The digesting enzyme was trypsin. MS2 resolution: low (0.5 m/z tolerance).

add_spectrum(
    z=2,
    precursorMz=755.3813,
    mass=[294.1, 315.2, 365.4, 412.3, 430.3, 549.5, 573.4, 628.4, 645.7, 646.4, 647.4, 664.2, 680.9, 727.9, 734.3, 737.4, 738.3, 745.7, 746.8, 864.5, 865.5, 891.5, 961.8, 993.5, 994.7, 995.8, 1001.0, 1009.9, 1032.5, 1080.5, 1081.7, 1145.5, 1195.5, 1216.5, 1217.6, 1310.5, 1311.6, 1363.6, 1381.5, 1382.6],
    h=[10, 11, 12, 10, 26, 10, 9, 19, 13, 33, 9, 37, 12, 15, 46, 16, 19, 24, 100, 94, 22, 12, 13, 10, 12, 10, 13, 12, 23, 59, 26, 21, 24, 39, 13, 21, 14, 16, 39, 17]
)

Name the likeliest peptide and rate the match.
1. KADDSEPFAALAFK (prob. 99%)

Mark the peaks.
746.8 = prec-18^2+, 864.5 = y8, 1080.5 = y10, 1381.5 = y13, 1216.5 = b12, 430.3 = b4, 1081.7 = y10 isotope, 1195.5 = y11, 1032.5 = b10, 865.5 = y8 isotope, 1145.5 = b11, 1310.5 = y12, 1382.6 = y13 isotope, 1363.6 = b13, 1311.6 = y12 isotope, 1217.6 = b12 isotope, 315.2 = b3, 993.5 = y9, 549.5 = y5, 294.1 = y2, 412.3 = b4-18, 573.4 = b11^2+

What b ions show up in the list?
b3, b4, b10, b11, b12 and b13.